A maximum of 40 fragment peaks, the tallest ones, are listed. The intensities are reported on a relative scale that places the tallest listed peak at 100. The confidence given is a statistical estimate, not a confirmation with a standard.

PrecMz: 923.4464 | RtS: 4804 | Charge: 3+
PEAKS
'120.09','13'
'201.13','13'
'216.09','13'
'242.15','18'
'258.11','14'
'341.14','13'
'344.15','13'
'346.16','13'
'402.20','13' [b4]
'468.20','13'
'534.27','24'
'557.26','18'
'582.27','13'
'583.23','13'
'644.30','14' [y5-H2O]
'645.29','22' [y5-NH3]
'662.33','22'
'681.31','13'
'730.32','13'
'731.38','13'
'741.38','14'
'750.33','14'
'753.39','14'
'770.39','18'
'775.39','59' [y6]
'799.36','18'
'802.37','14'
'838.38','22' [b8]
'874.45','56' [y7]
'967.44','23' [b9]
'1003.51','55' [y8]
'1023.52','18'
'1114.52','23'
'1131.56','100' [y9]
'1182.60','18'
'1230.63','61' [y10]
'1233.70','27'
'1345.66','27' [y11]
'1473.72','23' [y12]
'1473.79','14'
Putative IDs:
1. ASKDYSSVESQLQDVQEVLQEETR	strong
PTMs: none
Calculated monoisotopic mass: 2767.3148 Da
Precursor mass error: +0.9 ppm
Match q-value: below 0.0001
Precursor neutral mass: 2767.317 Da
Stretches of unproven order: A1-D4, Y5-V8, S10-L12, L19-R24

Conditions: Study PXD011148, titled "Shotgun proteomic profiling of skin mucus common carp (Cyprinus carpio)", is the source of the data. In terms of species, the sample is from Cyprinus carpio. Sample details: material: skin mucus; treatment: Ichthyophthirius multifiliis exposure by cohabitation; time: 9 days post-exposure; group: exposed 9 days. Digestion was done with trypsin. Instrument for these spectra: TripleTOF 5600.